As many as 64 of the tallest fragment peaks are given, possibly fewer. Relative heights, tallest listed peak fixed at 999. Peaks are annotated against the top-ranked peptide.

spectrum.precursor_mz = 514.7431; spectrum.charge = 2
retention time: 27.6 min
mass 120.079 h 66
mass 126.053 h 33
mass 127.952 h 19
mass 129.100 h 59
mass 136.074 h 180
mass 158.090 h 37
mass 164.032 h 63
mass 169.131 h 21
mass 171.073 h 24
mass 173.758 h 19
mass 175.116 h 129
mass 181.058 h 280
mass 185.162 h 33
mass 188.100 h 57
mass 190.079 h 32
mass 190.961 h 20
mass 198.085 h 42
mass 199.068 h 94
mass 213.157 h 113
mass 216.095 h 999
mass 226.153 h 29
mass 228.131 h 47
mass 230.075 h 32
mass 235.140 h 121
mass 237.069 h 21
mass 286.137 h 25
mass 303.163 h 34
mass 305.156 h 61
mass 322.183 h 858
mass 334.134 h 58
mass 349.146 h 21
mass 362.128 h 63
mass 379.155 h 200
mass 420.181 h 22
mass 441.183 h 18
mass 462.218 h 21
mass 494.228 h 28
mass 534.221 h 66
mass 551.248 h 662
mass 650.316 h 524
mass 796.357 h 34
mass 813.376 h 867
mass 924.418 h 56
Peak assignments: 120.079 [imm. F] | 136.074 [imm. Y] | 158.090 [y1-NH3] | 175.116 [y1] | 188.100 [a2] | 198.085 [b2-H2O] | 199.068 [b2-NH3] | 216.095 [b2] | 230.075 [int(GGD)] | 305.156 [y2-NH3] | 322.183 [y2] | 362.128 [b3-NH3] | 379.155 [b3] | 420.181 [y3-NH3] | 462.218 [y8-H2O++] | 494.228 [y4] | 534.221 [y5-NH3] | 551.248 [y5] | 650.316 [y6] | 796.357 [y7-NH3] | 813.376 [y7]
First choice: SQYVGGDFR
Certainty: 0.99
Modifications: none | Formula: C45H65N13O15 | Calculated monoisotopic mass: 1027.4723 Da | Share of listed intensity explained: 81% | Cleavages seen: 6 of 8 | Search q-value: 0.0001 | Precursor neutral mass: 1027.472 Da | Stretches of unproven order: S1-Q2, G6-D7

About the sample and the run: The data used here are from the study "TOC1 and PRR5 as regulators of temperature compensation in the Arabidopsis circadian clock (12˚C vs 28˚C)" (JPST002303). The sample was prepared from Arabidopsis thaliana. Digestion protease: trypsin. Setup: Orbitrap Exploris 480, HCD.